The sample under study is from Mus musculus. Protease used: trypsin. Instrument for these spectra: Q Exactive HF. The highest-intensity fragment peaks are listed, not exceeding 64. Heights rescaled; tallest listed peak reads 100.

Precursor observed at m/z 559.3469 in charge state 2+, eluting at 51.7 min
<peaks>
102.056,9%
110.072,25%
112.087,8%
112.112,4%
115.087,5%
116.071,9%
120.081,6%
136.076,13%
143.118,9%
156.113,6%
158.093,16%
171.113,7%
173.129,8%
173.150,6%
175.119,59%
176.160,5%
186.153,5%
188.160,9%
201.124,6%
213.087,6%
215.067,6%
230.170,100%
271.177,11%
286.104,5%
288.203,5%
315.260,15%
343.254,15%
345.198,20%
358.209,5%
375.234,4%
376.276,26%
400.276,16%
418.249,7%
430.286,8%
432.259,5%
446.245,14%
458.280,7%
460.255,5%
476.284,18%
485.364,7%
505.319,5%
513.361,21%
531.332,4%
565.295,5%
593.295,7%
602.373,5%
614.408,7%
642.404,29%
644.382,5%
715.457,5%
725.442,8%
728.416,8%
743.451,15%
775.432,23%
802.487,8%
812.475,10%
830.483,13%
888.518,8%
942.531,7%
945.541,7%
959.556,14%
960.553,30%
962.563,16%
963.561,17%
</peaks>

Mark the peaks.
102.056 is E immonium; 112.087 is R-NH3 immonium; 158.093 is y1-NH3; 175.119 is y1; 230.170 is whole tag; 271.177 is y2-NH3; 288.203 is y2; 315.260 is a1; 343.254 is b1; 358.209 is y3-NH3; 375.234 is y3; 400.276 is b2; 476.284 is y4; 485.364 is a3; 513.361 is b3; 614.408 is a4; 642.404 is b4; 715.457 is a5; 725.442 is b5-H2O; 743.451 is b5; 775.432 is y7; 802.487 is a6; 812.475 is b6-H2O; 830.483 is b6

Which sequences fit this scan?
(tmt)-IGLETSLR - 99%

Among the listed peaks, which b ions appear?
b1, b2, b3, b4, b5 and b6.